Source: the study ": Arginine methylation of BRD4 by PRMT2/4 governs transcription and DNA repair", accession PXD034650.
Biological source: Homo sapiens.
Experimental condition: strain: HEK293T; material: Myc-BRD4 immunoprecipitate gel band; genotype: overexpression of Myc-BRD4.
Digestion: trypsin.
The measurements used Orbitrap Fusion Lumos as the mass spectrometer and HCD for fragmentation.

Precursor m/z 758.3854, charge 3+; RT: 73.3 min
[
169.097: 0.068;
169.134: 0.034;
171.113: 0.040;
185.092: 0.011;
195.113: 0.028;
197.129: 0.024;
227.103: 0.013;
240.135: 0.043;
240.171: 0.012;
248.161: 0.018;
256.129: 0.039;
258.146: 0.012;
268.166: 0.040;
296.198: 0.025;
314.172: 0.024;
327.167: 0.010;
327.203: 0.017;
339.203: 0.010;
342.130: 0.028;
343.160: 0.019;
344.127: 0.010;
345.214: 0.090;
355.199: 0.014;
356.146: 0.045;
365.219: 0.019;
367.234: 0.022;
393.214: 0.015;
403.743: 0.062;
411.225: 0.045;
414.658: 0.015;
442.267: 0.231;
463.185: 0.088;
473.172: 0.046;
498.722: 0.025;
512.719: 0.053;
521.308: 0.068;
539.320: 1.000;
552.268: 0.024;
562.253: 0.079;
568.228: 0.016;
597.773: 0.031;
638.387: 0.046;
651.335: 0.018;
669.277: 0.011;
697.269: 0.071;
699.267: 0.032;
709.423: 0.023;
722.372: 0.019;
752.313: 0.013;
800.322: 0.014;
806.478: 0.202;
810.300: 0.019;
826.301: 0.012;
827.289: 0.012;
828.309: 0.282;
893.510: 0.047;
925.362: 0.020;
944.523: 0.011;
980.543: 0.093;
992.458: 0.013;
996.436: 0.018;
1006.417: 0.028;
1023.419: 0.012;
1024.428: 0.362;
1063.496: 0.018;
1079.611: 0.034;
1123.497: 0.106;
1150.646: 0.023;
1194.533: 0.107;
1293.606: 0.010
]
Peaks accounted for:
248.161 y2 +TK
345.214 y3 +P
442.267 y4 +P
539.320 y5 +P
638.387 y6 +V
709.423 y7 +A
806.478 y8 +P
403.743 y8++
893.510 y9 +S
980.543 y10 +S
1079.611 y11 +V
1150.646 y12 +A
344.127 b3 +MPD
473.172 b4 +E
699.267 b6 +PE
828.309 b7 +E
925.362 b8 +P
1024.428 b9 +V
1123.497 b10 +V
1194.533 b11 +A
1293.606 b12 +V
327.203 y3-H2O
521.308 y5-H2O
810.300 b7-H2O
1006.417 b9-H2O
996.436 a9
169.097 internal-PA
169.134 internal-PV-CO
171.113 internal-VA
185.092 internal-SP
195.113 internal-PP
197.129 internal-PV
227.103 internal-EP
240.135 internal-AVS-H2O
256.129 internal-SPA
258.146 internal-AVS
268.166 internal-PAV
296.198 internal-PVV
342.130 internal-PDE
343.160 internal-SSPA
355.199 internal-SPAV
356.146 internal-EPE
365.219 internal-PAVP
367.234 internal-PVVA
393.214 internal-PPPT
552.268 internal-PEEPV
568.228 internal-PDEPE
651.335 internal-PEEPVV
697.269 internal-PDEPEE
Putative peptide: MPDEPEEPVVAVSSPAVPPPTK 0.80; PMDEPEEPVVAVSSPAVPPPTK 0.15